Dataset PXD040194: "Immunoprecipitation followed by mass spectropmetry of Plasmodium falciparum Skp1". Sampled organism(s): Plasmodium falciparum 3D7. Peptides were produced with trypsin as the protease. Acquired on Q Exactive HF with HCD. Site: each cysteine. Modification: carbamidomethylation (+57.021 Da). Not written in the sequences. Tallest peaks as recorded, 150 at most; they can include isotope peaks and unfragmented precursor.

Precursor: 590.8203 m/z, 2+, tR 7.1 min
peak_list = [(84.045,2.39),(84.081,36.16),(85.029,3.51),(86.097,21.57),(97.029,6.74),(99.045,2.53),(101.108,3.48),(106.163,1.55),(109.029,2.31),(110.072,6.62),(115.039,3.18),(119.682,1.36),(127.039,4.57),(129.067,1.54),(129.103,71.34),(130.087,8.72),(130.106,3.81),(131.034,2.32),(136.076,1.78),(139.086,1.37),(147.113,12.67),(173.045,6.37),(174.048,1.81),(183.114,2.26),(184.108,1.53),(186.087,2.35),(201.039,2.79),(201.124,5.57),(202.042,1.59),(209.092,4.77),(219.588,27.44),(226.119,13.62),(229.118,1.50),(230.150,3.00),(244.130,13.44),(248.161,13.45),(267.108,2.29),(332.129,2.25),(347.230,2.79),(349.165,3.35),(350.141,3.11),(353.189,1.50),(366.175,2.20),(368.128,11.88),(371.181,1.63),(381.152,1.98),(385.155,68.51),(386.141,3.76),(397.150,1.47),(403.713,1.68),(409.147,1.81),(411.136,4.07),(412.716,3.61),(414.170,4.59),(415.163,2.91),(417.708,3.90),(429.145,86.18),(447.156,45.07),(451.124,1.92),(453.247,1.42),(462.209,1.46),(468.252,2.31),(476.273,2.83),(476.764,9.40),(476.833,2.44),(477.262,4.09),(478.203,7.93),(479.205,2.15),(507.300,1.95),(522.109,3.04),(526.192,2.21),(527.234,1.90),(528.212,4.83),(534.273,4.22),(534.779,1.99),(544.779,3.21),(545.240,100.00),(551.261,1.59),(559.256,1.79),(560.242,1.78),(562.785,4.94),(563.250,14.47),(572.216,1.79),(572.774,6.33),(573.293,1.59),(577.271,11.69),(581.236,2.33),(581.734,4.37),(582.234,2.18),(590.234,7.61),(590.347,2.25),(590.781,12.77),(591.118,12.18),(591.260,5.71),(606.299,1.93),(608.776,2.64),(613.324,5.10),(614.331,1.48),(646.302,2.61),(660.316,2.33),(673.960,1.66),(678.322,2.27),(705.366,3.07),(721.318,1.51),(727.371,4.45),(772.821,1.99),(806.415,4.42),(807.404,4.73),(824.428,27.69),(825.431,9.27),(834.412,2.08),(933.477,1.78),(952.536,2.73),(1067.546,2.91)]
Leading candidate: IDKPNHEVTK (99%)
Chemical formula: C51H85N15O17
Theoretical neutral mass: 1179.6248 Da
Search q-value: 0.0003
Taxon: Plasmodium falciparum
Precursor neutral mass: 1179.626 Da
Marked peaks: y1-18 (129.103), Imm-K-17 (84.081), y7 (824.428), Imm-L/I (86.097), y2 (248.161), y1 (147.113), y8^2 (476.764), y7 13C (825.431), y1-17 (130.087), Imm-H (110.072), a2 (201.124), y5 (613.324), y7-17 (807.404), y6 (727.371), y7-18 (806.415), y9^2 (534.273), y8^2 13C (477.262), b7^2 (417.708), y1-18 13C (130.106), y7^2 (412.716), Imm-K (101.108), b6 (705.366), y2-18 (230.150), y9 (1067.546), y4 (476.273), y3 (347.230), Imm-E-18 (84.045), y8-17^2 (468.252), b7 (834.412), y9^2 13C (534.779), b8 (933.477), y7-18^2 (403.713), b2 (229.118), b6^2 (353.189), y5 13C (614.331)